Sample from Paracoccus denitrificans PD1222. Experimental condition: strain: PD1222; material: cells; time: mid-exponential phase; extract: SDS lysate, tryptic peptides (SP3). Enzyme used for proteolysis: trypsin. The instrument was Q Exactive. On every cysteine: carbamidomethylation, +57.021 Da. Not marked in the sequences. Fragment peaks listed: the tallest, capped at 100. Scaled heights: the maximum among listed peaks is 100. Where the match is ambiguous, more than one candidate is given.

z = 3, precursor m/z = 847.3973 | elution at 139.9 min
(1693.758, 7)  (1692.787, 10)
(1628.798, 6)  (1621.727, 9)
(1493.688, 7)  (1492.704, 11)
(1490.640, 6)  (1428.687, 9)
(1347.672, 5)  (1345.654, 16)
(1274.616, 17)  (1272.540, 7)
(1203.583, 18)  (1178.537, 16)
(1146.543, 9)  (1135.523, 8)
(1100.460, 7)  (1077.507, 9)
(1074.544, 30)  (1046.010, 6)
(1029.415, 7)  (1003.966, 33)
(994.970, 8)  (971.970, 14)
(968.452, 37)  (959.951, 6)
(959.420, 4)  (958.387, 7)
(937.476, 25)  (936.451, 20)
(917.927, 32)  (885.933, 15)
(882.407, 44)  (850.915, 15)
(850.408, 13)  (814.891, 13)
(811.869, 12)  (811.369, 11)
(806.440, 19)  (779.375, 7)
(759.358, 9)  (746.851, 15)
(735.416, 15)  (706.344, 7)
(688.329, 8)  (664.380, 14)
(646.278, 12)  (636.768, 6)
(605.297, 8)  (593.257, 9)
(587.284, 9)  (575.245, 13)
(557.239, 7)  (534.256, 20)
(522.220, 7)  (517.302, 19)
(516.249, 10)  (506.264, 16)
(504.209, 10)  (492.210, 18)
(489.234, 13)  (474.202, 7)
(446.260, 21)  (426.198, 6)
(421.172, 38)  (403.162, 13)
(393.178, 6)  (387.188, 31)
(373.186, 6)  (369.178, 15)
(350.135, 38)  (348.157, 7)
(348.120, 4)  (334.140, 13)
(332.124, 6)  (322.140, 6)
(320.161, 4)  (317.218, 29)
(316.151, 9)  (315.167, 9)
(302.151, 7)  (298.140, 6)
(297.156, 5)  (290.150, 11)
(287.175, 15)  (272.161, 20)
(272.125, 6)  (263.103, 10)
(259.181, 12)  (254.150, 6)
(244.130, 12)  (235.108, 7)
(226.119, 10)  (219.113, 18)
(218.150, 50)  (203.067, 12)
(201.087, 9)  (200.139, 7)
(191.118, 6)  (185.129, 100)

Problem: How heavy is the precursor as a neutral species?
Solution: Result 2539.170 Da; calc: (m/z − 1.00728) × 3.

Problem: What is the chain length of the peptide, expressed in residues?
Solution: Number of residues: 25.

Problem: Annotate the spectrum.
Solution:
218.150  y2 +AK
317.218  y3 +V
446.260  y4 +E
517.302  y5 +A
735.416  y7 +AF
806.440  y8 +A
937.476  y9 +M
1074.544  y10 +H
1203.583  y11 +E
1274.616  y12 +A
1345.654  y13 +A
1492.704  y14 +M(+15.99)
746.851  y14++
1621.727  y15 +E
811.369  y15++
1692.787  y16 +A
882.407  y17++ +A
917.927  y18++ +A
968.452  y19++ +T
1003.966  y20++ +A
1077.507  y21++ +F
1178.537  y23++ +SD
185.129  b2 +AL
272.161  b3 +S
387.188  b4 +D
534.256  b5 +F
605.297  b6 +A
706.344  b7 +T
200.139  y2-H2O
1428.687  y14-CH4SO
779.375  y15-CH4SO++
850.408  y17-CH4SO++
885.933  y18-CH4SO++
936.451  y19-CH4SO++
959.951  y19-NH3++
971.970  y20-CH4SO++
994.970  y20-H2O++
254.150  b3-H2O
369.178  b4-H2O
516.249  b5-H2O
587.284  b6-H2O
688.329  b7-H2O
759.358  b8-H2O
506.264  a5
191.118  int FA-CO
201.087  int AE
203.067  int SD
219.113  int FA
226.119  int ATA-H2O
235.108  int DF-CO
244.130  int ATA
263.103  int DF
272.125  int AAE
290.150  int AAF
298.140  int LSD-H2O
302.151  int FAT-H2O
315.167  int ATAA
316.151  int LSD
320.161  int FAT
332.124  int SDF-H2O
334.140  int DFA
348.120  int AEM(+15.99)
348.157  int FAE
350.135  int SDF
421.172  int SDFA
811.869  y15++ M+1
850.915  y17-CH4SO++ M+1

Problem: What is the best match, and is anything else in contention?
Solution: ALSDFATAAAEM(+15.99)AAEHMAAFAEVAK
Confidence: 0.99
Runners-up: -